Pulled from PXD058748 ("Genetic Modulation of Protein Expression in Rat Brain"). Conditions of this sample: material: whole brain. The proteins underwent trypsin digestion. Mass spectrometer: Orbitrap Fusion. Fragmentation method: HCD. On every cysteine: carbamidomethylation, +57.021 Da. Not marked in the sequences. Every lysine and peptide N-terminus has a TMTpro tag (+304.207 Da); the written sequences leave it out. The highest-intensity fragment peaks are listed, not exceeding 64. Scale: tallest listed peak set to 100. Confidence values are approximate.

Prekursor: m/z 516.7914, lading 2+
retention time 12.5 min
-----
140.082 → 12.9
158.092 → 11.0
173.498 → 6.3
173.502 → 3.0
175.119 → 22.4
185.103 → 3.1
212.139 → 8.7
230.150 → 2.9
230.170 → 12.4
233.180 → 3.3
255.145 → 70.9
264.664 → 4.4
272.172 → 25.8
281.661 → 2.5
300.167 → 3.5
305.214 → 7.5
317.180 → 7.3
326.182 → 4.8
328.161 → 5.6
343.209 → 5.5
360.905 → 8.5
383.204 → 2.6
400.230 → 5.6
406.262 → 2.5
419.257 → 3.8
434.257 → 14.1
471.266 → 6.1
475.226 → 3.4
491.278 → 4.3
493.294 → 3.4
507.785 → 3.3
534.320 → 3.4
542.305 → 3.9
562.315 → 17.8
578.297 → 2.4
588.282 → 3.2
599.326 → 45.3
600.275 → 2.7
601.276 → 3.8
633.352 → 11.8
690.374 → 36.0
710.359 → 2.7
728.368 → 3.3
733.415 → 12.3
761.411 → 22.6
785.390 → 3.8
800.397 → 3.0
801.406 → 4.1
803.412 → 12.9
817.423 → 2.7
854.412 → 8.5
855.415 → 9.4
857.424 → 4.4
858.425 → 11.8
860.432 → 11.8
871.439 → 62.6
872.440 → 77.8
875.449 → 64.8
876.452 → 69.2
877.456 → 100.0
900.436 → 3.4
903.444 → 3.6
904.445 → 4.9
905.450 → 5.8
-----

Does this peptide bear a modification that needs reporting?
Nope.

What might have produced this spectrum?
{"EGAAGAPR": "99%"}

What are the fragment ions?
y1 (175.119), y2 (272.172), y3 (343.209), y4 (400.230), y5 (471.266), y6 (542.305), y7 (599.326), y7^2 (300.167), b1 (434.257), b2 (491.278), b3 (562.315), b4 (633.352), b5 (690.374), b6 (761.411), y1-17 (158.092), y2-17 (255.145), y3-17 (326.182), y4-17 (383.204), a1 (406.262), a3 (534.320), a6 (733.415), precursor-18^2 (507.785), whole tag (305.214)

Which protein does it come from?
Adaptin ear-binding coat-associated protein 2 (Necap2, Q6P756), residues 169 to 176.

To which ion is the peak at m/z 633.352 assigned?
Peak m/z 633.352 -> b4: the first 4 residues (EGAA), charge 1+.

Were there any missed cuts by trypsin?
Missed cleavages: none.

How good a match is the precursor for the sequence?
Compared with the calculated m/z (516.7915), the error amounts to -0.2 ppm.